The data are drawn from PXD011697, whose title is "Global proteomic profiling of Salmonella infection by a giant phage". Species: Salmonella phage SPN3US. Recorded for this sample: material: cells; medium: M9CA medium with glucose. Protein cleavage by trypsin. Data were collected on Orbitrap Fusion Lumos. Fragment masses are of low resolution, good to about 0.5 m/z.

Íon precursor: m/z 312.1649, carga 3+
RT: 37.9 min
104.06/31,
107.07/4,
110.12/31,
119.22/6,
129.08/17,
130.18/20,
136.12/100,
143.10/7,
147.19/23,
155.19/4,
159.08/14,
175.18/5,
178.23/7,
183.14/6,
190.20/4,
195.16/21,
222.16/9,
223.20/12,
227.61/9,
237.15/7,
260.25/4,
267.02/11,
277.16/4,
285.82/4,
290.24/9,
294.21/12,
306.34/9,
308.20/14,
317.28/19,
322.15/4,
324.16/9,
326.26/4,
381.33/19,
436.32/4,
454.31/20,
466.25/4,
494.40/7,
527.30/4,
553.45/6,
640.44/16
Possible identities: {"MYSVHGIK": "99%"}
PTMs: none
Theoretical neutral mass: 933.4742 Da
Matched intensity: 64%
Backbone bonds with an ion: 6 of 7
Measured neutral mass: 933.473 Da
Identified fragments:
147.19: y1
260.25: y2
317.28: y3
159.08: y3++
454.31: y4
227.61: y4++
553.45: y5
640.44: y6
129.08: y1-H2O
130.18: y1-NH3
267.02: a2
306.34: p-H2O+++
104.06: immonium M
110.12: immonium H
136.12: immonium Y